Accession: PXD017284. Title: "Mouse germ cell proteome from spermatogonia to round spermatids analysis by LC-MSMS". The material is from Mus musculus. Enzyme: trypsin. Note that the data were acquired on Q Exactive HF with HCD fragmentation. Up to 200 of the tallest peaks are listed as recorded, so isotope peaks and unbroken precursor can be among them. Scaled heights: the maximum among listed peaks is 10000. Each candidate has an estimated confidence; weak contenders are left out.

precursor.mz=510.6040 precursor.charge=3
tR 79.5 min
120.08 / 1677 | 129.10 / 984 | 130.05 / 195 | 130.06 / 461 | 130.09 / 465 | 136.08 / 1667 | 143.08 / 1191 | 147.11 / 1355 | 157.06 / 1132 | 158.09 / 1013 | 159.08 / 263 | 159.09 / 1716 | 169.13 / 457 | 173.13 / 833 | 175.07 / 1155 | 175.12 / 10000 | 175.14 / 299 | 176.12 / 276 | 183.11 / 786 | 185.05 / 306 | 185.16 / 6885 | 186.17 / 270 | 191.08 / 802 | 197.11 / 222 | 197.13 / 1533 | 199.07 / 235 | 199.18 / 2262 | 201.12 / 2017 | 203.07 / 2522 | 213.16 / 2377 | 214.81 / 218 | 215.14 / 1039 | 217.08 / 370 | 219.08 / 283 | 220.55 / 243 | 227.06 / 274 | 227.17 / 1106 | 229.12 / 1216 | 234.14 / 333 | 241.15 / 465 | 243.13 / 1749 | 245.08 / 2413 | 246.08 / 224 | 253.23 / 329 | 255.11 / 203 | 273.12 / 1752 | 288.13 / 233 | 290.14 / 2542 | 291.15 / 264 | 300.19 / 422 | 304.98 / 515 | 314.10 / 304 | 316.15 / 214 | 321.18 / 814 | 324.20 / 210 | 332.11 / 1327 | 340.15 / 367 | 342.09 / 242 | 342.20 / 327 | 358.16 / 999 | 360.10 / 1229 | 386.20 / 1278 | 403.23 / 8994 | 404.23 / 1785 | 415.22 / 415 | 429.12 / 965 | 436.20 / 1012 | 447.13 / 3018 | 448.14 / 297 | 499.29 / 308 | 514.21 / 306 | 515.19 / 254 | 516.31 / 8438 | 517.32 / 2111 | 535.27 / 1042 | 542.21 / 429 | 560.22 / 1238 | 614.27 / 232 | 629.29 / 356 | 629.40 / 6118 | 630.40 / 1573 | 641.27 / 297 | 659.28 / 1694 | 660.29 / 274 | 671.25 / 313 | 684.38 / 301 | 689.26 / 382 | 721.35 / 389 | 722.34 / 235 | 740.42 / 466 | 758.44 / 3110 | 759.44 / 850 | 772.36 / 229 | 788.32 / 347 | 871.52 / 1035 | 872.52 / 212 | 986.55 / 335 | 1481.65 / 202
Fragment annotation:
* 175.12 = y1
* 290.14 = y2
* 403.23 = y3
* 516.31 = y4
* 629.40 = y5
* 758.44 = y6
* 871.52 = y7
* 986.55 = y8
* 213.16 = b2
* 300.19 = b3
* 415.22 = b4
* 659.28 = b6
* 772.36 = b7
* 158.09 = y1-NH3
* 273.12 = y2-NH3
* 386.20 = y3-NH3
* 499.29 = y4-NH3
* 740.42 = y6-H2O
* 641.27 = b6-H2O
* 185.16 = a2
* 173.13 = int IS-CO
* 175.07 = int SD-CO
* 183.11 = int IS-H2O
* 185.05 = int SD-H2O
* 199.18 = int LL-CO
* 201.12 = int IS
* 203.07 = int SD
* 215.14 = int LE-CO
* 217.08 = int DE-CO
* 227.06 = int DE-H2O
* 227.17 = int LL
* 229.12 = int DL
* 243.13 = int LE
* 245.08 = int DE
* 314.10 = int SDE-H2O
* 316.15 = int ISD
* 332.11 = int SDE
* 340.15 = int EDL-H2O
* 342.09 = int DED-H2O
* 342.20 = int LLD
* 358.16 = int EDL
* 360.10 = int DED
* 447.13 = int SDED
* 176.12 = y1 isotope
* 186.17 = a2 isotope
* 246.08 = int DE isotope
* 291.15 = y2 isotope
* 404.23 = y3 isotope
* 448.14 = int SDED isotope
* 517.32 = y4 isotope
* 630.40 = y5 isotope
* 660.29 = b6 isotope
* 759.44 = y6 isotope
* 872.52 = y7 isotope
Putative IDs:
1. VISDEDLELLLDR (0.99)
Modifications: none; Chemical formula: C66H112N16O25; Calculated monoisotopic mass: 1528.7985 Da; Precursor mass error: -5.4 ppm; Intensity explained: 78%; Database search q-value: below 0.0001; Residues whose order the peaks leave open: V1-I2